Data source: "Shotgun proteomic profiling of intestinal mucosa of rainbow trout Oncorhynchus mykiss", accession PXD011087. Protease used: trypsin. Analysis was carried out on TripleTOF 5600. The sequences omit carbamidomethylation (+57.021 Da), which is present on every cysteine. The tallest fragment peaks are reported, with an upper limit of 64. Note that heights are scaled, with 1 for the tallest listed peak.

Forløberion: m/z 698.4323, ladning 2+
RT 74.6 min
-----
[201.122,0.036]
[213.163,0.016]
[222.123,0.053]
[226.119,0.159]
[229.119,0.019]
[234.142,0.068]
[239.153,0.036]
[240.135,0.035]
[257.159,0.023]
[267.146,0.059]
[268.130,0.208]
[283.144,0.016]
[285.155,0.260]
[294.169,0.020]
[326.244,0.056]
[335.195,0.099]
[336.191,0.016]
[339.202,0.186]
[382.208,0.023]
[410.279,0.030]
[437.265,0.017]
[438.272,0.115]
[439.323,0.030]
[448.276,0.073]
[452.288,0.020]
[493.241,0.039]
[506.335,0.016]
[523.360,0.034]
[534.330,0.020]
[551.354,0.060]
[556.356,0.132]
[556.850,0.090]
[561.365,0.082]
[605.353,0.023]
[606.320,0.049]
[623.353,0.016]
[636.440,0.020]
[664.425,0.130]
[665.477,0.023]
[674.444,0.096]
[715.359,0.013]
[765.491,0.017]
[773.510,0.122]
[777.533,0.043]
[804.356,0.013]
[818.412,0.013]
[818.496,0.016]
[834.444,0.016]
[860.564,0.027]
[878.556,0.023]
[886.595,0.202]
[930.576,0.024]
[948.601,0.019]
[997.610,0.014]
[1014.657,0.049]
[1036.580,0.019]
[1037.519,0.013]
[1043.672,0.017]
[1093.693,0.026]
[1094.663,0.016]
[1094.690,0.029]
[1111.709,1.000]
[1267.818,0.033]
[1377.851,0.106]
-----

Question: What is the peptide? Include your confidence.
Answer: QGVPQLVLLLTSK 99%

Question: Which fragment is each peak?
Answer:
* 226.119 = PQ internal
* 234.142 = y2
* 257.159 = a3
* 267.146 = b3-H2O
* 268.130 = b3-NH3
* 285.155 = b3
* 326.244 = LVL internal
* 335.195 = y3
* 339.202 = PQL internal
* 382.208 = b4
* 438.272 = VPQL internal
* 448.276 = y4
* 493.241 = b5-NH3
* 551.354 = PQLVL internal
* 556.356 = y10^2
* 561.365 = y5
* 606.320 = b6-NH3
* 623.353 = b6
* 674.444 = y6
* 773.510 = y7
* 886.595 = y8
* 930.576 = b9-H2O
* 948.601 = b9
* 1014.657 = y9
* 1043.672 = b10-H2O
* 1093.693 = y10-H2O
* 1094.690 = y10-NH3
* 1111.709 = y10
* 1267.818 = y12

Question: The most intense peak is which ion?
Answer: The signal at m/z 1111.709 is annotated y10: the last 10 residues (PQLVLLLTSK), charge 1+.

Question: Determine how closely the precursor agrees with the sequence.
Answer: The m/z calculates to 698.4321, so the error is +0.2 ppm.

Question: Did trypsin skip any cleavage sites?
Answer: It has none.